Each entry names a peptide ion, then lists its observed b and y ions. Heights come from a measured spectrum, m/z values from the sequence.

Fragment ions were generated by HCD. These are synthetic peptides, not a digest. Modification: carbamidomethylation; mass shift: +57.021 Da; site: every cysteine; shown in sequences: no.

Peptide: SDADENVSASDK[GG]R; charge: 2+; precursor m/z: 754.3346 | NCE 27
777.3849 -> 999 "y6"
876.4534 -> 280 "y7"
990.4963 -> 270 "y8"
619.3158 -> 220 "y4"
690.3529 -> 210 "y5"
417.2568 -> 180 "y2"
731.2842 -> 180 "b7"
389.1303 -> 100 "b4"
1234.5658 -> 100 "y10"
518.1729 -> 90 "b5"
632.2158 -> 90 "b6"
1119.5389 -> 90 "y9"
203.0663 -> 80 "b2"
617.7866 -> 80 "y10++"
653.3051 -> 70 "y11++"
175.1190 -> 40 "y1"
274.1034 -> 40 "b3"

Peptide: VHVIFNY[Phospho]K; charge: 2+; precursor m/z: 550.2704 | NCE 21
863.4063 -> 999 "y6"
237.1346 -> 829 "b2"
500.7362 -> 569 "y7++"
764.3379 -> 529 "y5"
336.2030 -> 480 "b3"
651.2538 -> 240 "y4"
449.2871 -> 120 "b4"
504.1854 -> 60 "y3"
147.1128 -> 30 "y1"
596.3555 -> 30 "b5"
390.1425 -> 20 "y2"
953.4281 -> 20 "b7"
710.3984 -> 10 "b6"

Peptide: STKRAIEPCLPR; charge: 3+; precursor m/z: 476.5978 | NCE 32
642.3392 -> 999 "y5"
321.6732 -> 519 "y5++"
545.2864 -> 320 "y4"
620.3531 -> 320 "y10++"
786.4468 -> 260 "b7"
272.1717 -> 220 "y2"
385.2558 -> 170 "y3"
393.7271 -> 100 "b7++"
189.0870 -> 90 "b2"
657.4042 -> 80 "b6"
175.1190 -> 70 "y1"
442.2534 -> 70 "b8++"
556.3057 -> 70 "y9++"
771.3818 -> 70 "y6"
670.8770 -> 60 "y11++"
522.2687 -> 50 "b9++"
544.3202 -> 50 "b5"
329.2057 -> 30 "b6++"
473.2831 -> 30 "b4"
237.1452 -> 10 "b4++"
272.6637 -> 10 "b5++"
955.5030 -> 10 "y8"

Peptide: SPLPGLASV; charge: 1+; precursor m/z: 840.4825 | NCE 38
543.3137 -> 999 "y6"
185.0921 -> 969 "b2"
298.1761 -> 539 "b3"
205.1183 -> 390 "y2"
452.2504 -> 230 "b5"
276.1554 -> 140 "y3"
565.3344 -> 90 "b6"
395.2289 -> 80 "b4"
118.0863 -> 40 "y1"
389.2395 -> 40 "y4"
446.2609 -> 40 "y5"
636.3715 -> 40 "b7"
656.3978 -> 30 "y7"

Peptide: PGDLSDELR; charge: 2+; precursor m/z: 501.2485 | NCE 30
904.4371 -> 999 "y8"
619.3046 -> 519 "y5"
270.1085 -> 480 "b3"
847.4156 -> 330 "y7"
732.3887 -> 270 "y6"
155.0815 -> 180 "b2"
288.2030 -> 140 "y2"
417.2456 -> 140 "y3"
175.1190 -> 130 "y1"
532.2725 -> 130 "y4"
383.1925 -> 90 "b4"
585.2515 -> 30 "b6"
714.2941 -> 30 "b7"
470.2245 -> 20 "b5"

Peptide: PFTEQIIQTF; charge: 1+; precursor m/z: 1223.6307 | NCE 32
603.2773 -> 999 "b5"
716.3614 -> 729 "b6"
475.2187 -> 320 "b4"
346.1761 -> 250 "b3"
829.4454 -> 180 "b7"
245.1284 -> 150 "b2"
957.5040 -> 60 "b8"
395.1925 -> 30 "y3"
166.0863 -> 20 "y1"
1058.5516 -> 20 "b9"
508.2766 -> 10 "y4"

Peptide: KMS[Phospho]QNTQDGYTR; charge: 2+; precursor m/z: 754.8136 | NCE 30
496.2514 -> 999 "y4"
1082.4861 -> 719 "y9"
260.1427 -> 569 "b2"
954.4276 -> 370 "y8"
1013.3758 -> 330 "b8"
840.3846 -> 290 "y7"
1249.4845 -> 270 "y10"
611.2784 -> 240 "y5"
739.3369 -> 230 "y6"
175.1190 -> 210 "y1"
276.1666 -> 90 "y2"
439.2299 -> 90 "y3"

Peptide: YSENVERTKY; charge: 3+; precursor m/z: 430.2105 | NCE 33
696.3675 -> 999 "y5"
909.4789 -> 799 "y7"
182.0812 -> 759 "y1"
563.2804 -> 669 "y9++"
795.4359 -> 569 "y6"
567.3250 -> 470 "y4"
455.2431 -> 380 "y7++"
398.2216 -> 180 "y6++"
519.7643 -> 170 "y8++"
251.1026 -> 150 "b2"
310.1761 -> 150 "y2"
554.2751 -> 120 "b9++"
411.2238 -> 70 "y3"
348.6874 -> 60 "y5++"
284.1661 -> 20 "y4++"
494.1881 -> 20 "b4"
593.2566 -> 20 "b5"

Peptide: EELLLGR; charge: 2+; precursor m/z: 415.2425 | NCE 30
345.2245 -> 999 "y3"
458.3085 -> 749 "y4"
571.3926 -> 629 "y5"
232.1404 -> 509 "y2"
259.0925 -> 190 "b2"
175.1190 -> 120 "y1"
700.4352 -> 60 "y6"
372.1765 -> 50 "b3"
229.6579 -> 10 "y4++"

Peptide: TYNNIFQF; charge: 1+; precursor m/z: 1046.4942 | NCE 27
606.2882 -> 999 "b5"
493.2041 -> 799 "b4"
753.3566 -> 290 "b6"
265.1183 -> 160 "b2"
441.2133 -> 160 "y3"
379.1612 -> 150 "b3"
881.4152 -> 140 "b7"
294.1448 -> 130 "y2"
668.3402 -> 20 "y5"

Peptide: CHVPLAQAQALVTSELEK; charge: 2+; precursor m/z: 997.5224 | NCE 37
298.0968 -> 999 "b2"
397.1653 -> 599 "b3"
706.3618 -> 90 "y6"
1597.8795 -> 80 "y15"
805.4302 -> 60 "y7"
276.1554 -> 50 "y2"
538.7689 -> 50 "b10++"
605.3141 -> 50 "y5"
989.5513 -> 50 "y9"
389.2395 -> 40 "y3"
918.5142 -> 40 "y8"
147.1128 -> 30 "y1"
503.2504 -> 30 "b9++"
1076.5305 -> 30 "b10"
1189.6146 -> 30 "b11"
1387.7427 -> 30 "y13"
1117.6100 -> 20 "y10"
1188.6471 -> 20 "y11"
678.3392 -> 10 "b6"
1005.4935 -> 10 "b9"

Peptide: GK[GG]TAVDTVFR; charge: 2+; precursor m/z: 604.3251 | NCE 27
908.4836 -> 999 "y8"
807.4359 -> 410 "y7"
300.1666 -> 330 "b2"
637.3304 -> 270 "y5"
736.3988 -> 230 "y6"
401.2143 -> 160 "b3"
575.8144 -> 140 "y9++"
522.3035 -> 120 "y4"
571.3198 -> 70 "b5"
472.2514 -> 60 "b4"
322.1874 -> 50 "y2"
175.1190 -> 40 "y1"
421.2558 -> 30 "y3"
686.3468 -> 20 "b6"
886.4629 -> 20 "b8"
1033.5312 -> 10 "b9"

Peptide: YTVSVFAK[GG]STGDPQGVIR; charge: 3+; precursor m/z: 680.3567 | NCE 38
669.4042 -> 999 "y6"
1029.5323 -> 260 "y10"
265.1183 -> 120 "b2"
942.5003 -> 110 "y9"
444.2929 -> 100 "y4"
175.1190 -> 90 "y1"
841.4526 -> 90 "y8"
288.2030 -> 50 "y2"
572.3515 -> 50 "y5"
1271.6703 -> 50 "y11"
1342.7074 -> 40 "y12"
335.2057 -> 30 "y6++"
784.4312 -> 30 "y7"
1489.7758 -> 20 "y13"
387.2714 -> 10 "y3"
451.2187 -> 10 "b4"
636.3387 -> 10 "y11++"
671.8573 -> 10 "y12++"